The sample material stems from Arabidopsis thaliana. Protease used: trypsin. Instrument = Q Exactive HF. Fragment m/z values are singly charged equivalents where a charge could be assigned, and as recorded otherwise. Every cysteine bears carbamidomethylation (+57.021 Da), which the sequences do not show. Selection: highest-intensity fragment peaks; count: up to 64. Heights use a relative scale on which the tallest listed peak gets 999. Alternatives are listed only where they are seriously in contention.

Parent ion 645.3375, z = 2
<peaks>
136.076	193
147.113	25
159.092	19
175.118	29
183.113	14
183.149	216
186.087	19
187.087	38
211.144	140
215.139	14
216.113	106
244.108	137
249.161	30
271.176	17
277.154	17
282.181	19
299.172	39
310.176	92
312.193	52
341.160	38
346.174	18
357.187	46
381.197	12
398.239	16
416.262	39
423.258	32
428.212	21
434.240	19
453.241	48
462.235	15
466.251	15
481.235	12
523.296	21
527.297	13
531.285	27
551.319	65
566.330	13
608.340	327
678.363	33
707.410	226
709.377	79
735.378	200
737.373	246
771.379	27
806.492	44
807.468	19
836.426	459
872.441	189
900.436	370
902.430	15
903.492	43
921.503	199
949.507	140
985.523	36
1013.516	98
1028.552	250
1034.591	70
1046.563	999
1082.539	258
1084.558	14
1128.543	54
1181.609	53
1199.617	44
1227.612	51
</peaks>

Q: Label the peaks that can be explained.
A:
159.092 → immonium W
175.118 → y1
183.149 → PL-CO internal
211.144 → PL internal
215.139 → LT internal
216.113 → a2
244.108 → b2
271.176 → y2-NH3
312.193 → PLT internal
341.160 → b3
416.262 → y3
466.251 → y8-H2O 2+
531.285 → y4
678.363 → y5
735.378 → y6
836.426 → y7
949.507 → y8
1028.552 → y9-H2O
1046.563 → y9

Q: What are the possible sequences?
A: GWPLTGFDQLR
Confidence: 99%

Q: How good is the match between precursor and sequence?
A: The m/z calculates to 645.3355, so the error is +3.1 ppm.